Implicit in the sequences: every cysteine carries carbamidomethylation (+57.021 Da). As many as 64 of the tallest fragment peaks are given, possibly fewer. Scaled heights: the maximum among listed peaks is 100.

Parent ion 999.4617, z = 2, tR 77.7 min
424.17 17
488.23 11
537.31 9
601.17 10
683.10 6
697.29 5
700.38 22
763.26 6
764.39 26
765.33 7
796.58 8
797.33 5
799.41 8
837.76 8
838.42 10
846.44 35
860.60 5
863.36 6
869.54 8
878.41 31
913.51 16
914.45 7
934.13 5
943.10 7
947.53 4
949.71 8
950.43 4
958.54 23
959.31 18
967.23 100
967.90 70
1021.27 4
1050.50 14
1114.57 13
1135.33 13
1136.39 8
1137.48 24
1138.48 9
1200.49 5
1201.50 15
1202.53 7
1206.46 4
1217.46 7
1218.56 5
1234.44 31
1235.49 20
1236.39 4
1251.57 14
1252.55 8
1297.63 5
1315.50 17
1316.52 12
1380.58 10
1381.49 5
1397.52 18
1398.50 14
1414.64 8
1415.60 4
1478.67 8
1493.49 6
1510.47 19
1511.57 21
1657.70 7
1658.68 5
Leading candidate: LEYNYNSHNVYIM[Oxidation]ADK[Label:13C(6)15N(2)]
Chance of being right: 99%
PTMs: oxidation on M13 and a heavy SILAC label on K16 | Elemental formula: C82[13C]6H128N20[15N]2O29S | Precursor mass error: +0.4 ppm | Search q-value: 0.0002 | Organism: Aequorea victoria | Residues the ladder does not order: Y3-N4, A14-K16
Peak labels: 488.23 y4 | 601.17 y5 | 764.39 y6 | 863.36 y7 | 1114.57 y9 | 1201.50 y10 | 1315.50 y11 | 1478.67 y12 | 878.41 y14++ | 943.10 y15++ | 683.10 b5 | 797.33 b6 | 1021.27 b8 | 1135.33 b9 | 1234.44 b10 | 1397.52 b11 | 1510.47 b12 | 1657.70 b13 | 846.44 y7-NH3 | 1297.63 y11-H2O | 869.54 y14-H2O++ | 1217.46 b10-NH3 | 1380.58 b11-NH3 | 1493.49 b12-NH3 | 1206.46 a10 | 765.33 y6 M+1 | 1136.39 b9 M+1 | 1202.53 y10 M+1 | 1218.56 b10-NH3 M+1 | 1235.49 b10 M+1 | 1316.52 y11 M+1 | 1381.49 b11-NH3 M+1 | 1398.50 b11 M+1 | 1511.57 b12 M+1 | 1658.68 b13 M+1

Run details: The sample was sourced from Homo sapiens. The sample: strain: RPE-1; material: cell lysate; extract: GFP nanotrap immunoprecipitation; silac channels: GFP (light), GFP-SNX3 (medium), GFP-SNX12 (heavy). For digestion, trypsin was used. Precursors were fragmented using CID; instrument: LTQ Orbitrap Velos. Fragment m/z values are accurate only to about 0.5.